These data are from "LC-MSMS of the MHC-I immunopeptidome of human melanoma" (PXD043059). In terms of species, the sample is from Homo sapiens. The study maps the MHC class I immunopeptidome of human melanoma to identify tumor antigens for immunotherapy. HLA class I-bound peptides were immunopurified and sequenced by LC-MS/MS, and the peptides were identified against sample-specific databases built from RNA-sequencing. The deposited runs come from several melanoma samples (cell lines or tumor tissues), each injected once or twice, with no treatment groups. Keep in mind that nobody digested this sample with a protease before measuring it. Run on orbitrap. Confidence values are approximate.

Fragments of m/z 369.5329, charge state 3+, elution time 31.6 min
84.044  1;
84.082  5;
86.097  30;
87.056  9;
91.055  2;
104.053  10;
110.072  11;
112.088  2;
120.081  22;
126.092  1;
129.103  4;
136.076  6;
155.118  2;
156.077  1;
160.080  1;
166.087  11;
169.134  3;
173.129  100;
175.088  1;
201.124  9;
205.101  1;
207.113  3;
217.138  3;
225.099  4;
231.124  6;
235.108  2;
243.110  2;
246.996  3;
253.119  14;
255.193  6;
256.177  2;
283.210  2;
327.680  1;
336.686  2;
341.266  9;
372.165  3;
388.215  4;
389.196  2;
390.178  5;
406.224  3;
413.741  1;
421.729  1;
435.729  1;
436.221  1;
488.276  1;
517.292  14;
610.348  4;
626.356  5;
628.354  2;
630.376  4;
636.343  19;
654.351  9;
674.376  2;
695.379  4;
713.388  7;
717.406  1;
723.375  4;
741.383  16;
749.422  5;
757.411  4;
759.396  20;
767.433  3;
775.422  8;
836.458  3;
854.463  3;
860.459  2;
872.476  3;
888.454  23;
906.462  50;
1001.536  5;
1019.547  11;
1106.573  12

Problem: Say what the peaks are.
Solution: 166.09: y1, 253.12: y2, 390.18: y3, 674.38: y5, 775.42: y6, 388.22: y6²⁺, 906.46: y7, 1019.55: y8, 201.12: b2, 717.41: b6, 854.46: b7, 235.11: y2-H2O, 372.17: y3-H2O, 757.41: y6-H2O, 888.45: y7-H2O, 1001.54: y8-H2O, 836.46: b7-H2O, 173.13: a2, 1106.57: p, 225.10: HS internal, 389.20: MTR internal, 517.29: MTRK internal, 84.08: immonium K-NH3, 86.10: immonium L/I, 104.05: immonium M, 110.07: immonium H, 112.09: immonium R-NH3, 120.08: immonium F

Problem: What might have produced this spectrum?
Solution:
1) SLMTRKHSF (0.99)

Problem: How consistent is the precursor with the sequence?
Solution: The deviation from the calculated m/z of 369.5307 is +6.0 ppm.

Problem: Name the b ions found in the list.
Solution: b2, b6 and b7.